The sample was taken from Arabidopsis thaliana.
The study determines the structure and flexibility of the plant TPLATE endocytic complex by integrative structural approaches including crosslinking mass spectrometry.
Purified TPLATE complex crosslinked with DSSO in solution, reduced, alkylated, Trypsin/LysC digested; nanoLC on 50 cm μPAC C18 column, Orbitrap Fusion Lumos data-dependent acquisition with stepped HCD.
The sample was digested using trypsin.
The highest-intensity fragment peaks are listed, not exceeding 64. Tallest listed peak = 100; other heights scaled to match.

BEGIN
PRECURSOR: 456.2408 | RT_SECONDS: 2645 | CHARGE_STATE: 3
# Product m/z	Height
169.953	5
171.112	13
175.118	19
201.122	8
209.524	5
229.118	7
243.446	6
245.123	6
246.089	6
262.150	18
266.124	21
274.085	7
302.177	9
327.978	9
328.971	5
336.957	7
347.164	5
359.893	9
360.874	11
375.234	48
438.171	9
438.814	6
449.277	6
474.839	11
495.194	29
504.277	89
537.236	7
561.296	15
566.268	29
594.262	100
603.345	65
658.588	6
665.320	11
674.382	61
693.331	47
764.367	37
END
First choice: AH(+57.02)DGGVVAVELSR (40%) / (+57.02)-AHDGGVVAVELSR (30%)
The fragments leave the site open.
Measured neutral mass: 1365.701 Da
Annotation for the first candidate: {"y1": 175.118, "y2": 262.150, "y3": 375.234, "y4": 504.277, "y5": 603.345, "y5²⁺": 302.177, "y6": 674.382, "b2": 266.124, "b4": 438.171, "b5": 495.194, "b6": 594.262, "b7": 693.331, "b8": 764.367, "y2-NH3": 245.123, "a6": 566.268, "internal-VA": 171.112, "internal-LS": 201.122, "internal-VE": 229.118}